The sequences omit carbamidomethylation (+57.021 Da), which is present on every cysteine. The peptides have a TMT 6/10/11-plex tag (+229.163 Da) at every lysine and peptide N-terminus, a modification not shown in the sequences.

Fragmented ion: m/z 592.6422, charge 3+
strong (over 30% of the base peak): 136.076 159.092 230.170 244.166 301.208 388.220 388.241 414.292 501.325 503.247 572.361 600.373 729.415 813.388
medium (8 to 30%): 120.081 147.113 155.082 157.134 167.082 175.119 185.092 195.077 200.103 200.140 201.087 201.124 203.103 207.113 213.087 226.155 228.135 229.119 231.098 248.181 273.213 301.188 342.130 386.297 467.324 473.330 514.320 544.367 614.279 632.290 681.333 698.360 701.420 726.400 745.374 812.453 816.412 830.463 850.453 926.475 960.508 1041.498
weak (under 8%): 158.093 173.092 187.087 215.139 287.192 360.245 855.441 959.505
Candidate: GTIAYDIDH[Oxidation]IQER - favoured
Precursor neutral mass: 1774.905 Da
Annotation: 136.076 imm. Y | 158.093 y1-NH3 | 175.119 y1 | 230.170 tag ion | 287.192 b1 | 360.245 a2 | 388.241 b2 | 473.330 a3 | 501.325 b3 | 544.367 a4 | 572.361 b4 | 681.333 y5-NH3 | 698.360 y5 | 745.374 y12++ | 813.388 y6 | 850.453 b6 | 926.475 y7 | 1041.498 y8

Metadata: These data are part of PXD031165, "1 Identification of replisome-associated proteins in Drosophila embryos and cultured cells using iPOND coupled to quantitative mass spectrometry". The origin of the sample is Drosophila melanogaster. Conditions of this sample: extract: iPOND streptavidin pull-down of EdU-labelled nascent chromatin; multiplexed conditions: EdU pulse and thymidine chase replicates. The proteins underwent trypsin digestion. The fragmentation method was HCD.